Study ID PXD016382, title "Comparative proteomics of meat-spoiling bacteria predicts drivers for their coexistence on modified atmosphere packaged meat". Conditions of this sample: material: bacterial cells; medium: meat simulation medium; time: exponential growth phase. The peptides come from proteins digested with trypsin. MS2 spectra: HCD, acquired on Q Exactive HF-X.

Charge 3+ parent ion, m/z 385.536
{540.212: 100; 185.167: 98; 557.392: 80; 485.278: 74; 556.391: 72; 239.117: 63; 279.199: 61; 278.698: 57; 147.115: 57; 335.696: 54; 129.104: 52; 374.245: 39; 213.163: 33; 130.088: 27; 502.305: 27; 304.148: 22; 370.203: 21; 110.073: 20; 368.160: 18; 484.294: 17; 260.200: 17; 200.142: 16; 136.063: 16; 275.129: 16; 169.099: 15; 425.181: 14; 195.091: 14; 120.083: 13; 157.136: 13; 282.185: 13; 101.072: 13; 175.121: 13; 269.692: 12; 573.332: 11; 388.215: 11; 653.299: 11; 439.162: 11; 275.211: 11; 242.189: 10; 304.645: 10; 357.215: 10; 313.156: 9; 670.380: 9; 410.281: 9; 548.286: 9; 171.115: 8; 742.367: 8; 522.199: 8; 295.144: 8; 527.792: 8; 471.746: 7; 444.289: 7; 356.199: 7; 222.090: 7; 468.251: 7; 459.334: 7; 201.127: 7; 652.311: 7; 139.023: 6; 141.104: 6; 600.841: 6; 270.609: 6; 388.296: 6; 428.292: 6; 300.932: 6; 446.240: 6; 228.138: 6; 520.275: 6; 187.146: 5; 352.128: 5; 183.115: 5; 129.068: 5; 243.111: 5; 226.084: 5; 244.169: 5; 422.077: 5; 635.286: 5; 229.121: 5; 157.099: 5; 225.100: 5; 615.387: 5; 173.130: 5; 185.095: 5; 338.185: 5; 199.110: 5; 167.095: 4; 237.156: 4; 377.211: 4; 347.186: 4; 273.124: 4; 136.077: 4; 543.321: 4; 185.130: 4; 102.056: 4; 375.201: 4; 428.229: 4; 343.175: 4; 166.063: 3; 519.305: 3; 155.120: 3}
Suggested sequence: THEGDLQNLK [very high]
Modifications: none | Chemical formula: C48H79N15O18 | Calculated monoisotopic mass: 1153.5728 Da | Matched intensity: 39% | Measured neutral mass: 1153.586 Da | Order taken from the database: T1-H2
Identified fragments:
- b5, 540.212
- y4-NH3, 485.278
- b2, 239.117
- y1, 147.115
- y1-H2O, 129.104
- y3, 374.245
- y1-NH3, 130.088
- y4, 502.305
- Imm-H, 110.073
- b3, 368.160
- y4-H2O, 484.294
- y2, 260.200
- b4, 425.181
- Imm-Q, 101.072
- b6, 653.299
- internal-HEGD, 439.162
- y2-H2O, 242.189
- y3-NH3, 357.215
- b5-H2O, 522.199
- internal-LQN, 356.199
- b5^2, 270.609
- b6-H2O, 635.286
- y5, 615.387
- Imm-E, 102.056